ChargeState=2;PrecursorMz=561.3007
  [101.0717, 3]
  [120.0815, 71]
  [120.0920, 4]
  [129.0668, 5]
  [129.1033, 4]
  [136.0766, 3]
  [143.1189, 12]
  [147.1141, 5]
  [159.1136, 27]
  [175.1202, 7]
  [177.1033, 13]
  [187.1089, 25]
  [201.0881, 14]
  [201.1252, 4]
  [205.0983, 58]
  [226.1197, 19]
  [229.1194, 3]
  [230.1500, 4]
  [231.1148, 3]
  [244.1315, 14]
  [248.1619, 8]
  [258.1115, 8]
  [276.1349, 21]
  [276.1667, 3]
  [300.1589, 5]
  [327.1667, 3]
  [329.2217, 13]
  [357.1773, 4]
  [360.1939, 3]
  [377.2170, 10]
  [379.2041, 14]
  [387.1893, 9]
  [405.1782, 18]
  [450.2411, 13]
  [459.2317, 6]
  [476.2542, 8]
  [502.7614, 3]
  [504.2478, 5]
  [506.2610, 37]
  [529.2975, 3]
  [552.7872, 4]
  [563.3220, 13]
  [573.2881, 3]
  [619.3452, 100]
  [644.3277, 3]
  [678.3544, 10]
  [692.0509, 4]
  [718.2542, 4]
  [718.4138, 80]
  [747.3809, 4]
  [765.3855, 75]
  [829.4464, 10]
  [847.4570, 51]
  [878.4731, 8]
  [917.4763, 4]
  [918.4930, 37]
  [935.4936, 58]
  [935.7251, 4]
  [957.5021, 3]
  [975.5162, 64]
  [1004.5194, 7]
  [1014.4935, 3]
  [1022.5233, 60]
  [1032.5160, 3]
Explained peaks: y1 +K (147.1141), y2 +T (248.1619), y3 +M (379.2041), y4 +A (450.2411), y5 +L (563.3220), y6 +D (678.3544), y7 +S (765.3855), y8 +I (878.4731), y9 +G (935.4936), y10 +S (1022.5233), b2 +VS (187.1089), b3 +G (244.1315), y1-H2O (129.1033), y2-H2O (230.1500), y7-H2O (747.3809), y9-H2O (917.4763), y10-H2O (1004.5194), y10-H2O++ (502.7614), b3-H2O (226.1197), a2 (159.1136), prec-NH3++ (552.7872), DLA internal (300.1589), SDLA internal (387.1893)
ID: VSGISDLAMTK
Confidence: very strong, 99%
Calculated monoisotopic mass: 1120.5798 Da; Precursor mass error: +6.3 ppm; Share of listed intensity explained: 36%; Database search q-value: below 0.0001; Observed mass: 1120.587 Da
Likely interfering peptide: FGAEVLETTR (2+), giving y1 (175.1202), b2 (205.0983), b3 (276.1349), y2 (276.1667), y3 (377.2170), b4 (405.1782), b5 (504.2478), y4 (506.2610), y5 (619.3452), y6 (718.4138), y7 (847.4570), y8 (918.4930), y9 (975.5162)

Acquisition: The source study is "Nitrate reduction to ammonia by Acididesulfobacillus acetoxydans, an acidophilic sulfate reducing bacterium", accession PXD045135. Sample organism: Acididesulfobacillus acetoxydans. Sample details: strain: DSM 29876; material: cells; medium: anoxic basal medium with glycerol and yeast extract; time: mid-exponential phase; treatment: nitrate as electron acceptor (20 mM nitrate). Peptides were produced with trypsin as the protease. Fragment spectra were generated by HCD and measured on Orbitrap Exploris 480.